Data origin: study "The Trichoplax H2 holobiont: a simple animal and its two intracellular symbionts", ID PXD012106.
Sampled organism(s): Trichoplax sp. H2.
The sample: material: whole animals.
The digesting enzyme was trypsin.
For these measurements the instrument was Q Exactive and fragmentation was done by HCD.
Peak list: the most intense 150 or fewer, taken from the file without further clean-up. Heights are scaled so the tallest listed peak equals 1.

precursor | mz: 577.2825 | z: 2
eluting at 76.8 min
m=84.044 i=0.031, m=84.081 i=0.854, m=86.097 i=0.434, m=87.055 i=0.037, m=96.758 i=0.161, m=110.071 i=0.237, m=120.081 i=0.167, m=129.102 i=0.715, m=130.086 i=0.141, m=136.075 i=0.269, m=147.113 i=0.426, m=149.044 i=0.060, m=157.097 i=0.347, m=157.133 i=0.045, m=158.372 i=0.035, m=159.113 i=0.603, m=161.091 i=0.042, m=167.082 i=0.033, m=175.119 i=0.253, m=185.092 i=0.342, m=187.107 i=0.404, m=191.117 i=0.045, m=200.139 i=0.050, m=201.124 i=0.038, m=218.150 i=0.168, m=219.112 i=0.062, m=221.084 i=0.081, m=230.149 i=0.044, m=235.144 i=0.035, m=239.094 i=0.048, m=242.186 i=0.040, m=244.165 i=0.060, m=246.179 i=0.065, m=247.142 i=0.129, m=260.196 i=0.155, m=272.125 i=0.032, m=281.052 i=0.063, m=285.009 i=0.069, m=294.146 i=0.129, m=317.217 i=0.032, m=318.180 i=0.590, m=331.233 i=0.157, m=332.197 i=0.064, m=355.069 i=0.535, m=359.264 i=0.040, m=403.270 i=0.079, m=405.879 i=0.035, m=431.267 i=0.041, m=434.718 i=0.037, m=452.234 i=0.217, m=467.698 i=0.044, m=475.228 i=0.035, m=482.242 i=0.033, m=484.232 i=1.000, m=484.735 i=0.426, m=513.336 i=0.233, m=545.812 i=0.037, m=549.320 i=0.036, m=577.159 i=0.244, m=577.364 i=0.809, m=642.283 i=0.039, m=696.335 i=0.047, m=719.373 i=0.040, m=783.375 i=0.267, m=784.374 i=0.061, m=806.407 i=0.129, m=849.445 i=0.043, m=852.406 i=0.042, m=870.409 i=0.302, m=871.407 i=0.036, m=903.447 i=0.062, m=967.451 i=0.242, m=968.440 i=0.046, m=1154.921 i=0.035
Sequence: VSPSSMM(+15.99)TVAK, 0.50; or VSPSSM(+15.99)MTVAK, 0.45
Neutral mass: 1152.550 Da
Marked peaks for the leading candidate: 147.113 y1+, 218.150 y2+, 317.217 y3+, 696.335 y6+, 783.375 y7+, 870.409 y8+, 967.451 y9+, 484.232 y9++, 187.107 b2+, 129.102 y1-H2O+, 130.086 y1-NH3+, 200.139 y2-H2O+, 201.124 y2-NH3+, 719.373 y7-CH4SO+, 806.407 y8-CH4SO+, 452.234 y9-CH4SO++, 475.228 y9-H2O++, 159.113 a2+, 272.125 int SPS, 84.081 immonium K-NH3, 484.735 y9++ isotope, 784.374 y7+ isotope, 871.407 y8+ isotope